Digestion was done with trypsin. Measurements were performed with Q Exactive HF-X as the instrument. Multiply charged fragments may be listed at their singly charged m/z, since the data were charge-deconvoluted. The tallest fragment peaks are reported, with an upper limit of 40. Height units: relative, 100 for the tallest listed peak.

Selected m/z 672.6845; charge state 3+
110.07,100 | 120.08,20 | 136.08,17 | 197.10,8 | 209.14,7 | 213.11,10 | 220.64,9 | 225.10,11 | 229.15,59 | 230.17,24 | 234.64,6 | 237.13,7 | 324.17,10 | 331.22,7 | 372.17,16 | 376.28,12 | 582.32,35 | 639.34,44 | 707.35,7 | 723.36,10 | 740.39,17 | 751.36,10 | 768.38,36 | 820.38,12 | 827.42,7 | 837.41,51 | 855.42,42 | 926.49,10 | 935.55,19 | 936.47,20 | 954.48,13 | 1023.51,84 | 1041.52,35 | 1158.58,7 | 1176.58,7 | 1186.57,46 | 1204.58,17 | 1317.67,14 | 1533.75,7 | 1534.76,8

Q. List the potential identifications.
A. {"(+229.16)-THNGESVSYLFSHVPL": "99%"}

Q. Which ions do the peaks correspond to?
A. 110.07 imm H, 1023.51 b8-H2O, 229.15 y2, 837.41 b6-H2O, 1186.57 b9-H2O, 639.34 b4, 855.42 b6, 768.38 b5, 582.32 b3, 1041.52 b8, 230.17 cleaved tag, 936.47 b7-H2O, 120.08 imm F, 1204.58 b9, 740.39 a5, 136.08 imm Y, 372.17 internal FSH, 1317.67 b10, 954.48 b7, 225.10 internal SH, 324.17 internal SHV, 926.49 a7, 751.36 b5-NH3, 1534.76 b12-H2O iso1, 197.10 internal SH-CO, 827.42 a6, 209.14 internal HV-CO, 1533.75 b12-H2O, 237.13 internal HV, 331.22 b1, 1176.58 a9, 234.64 b2++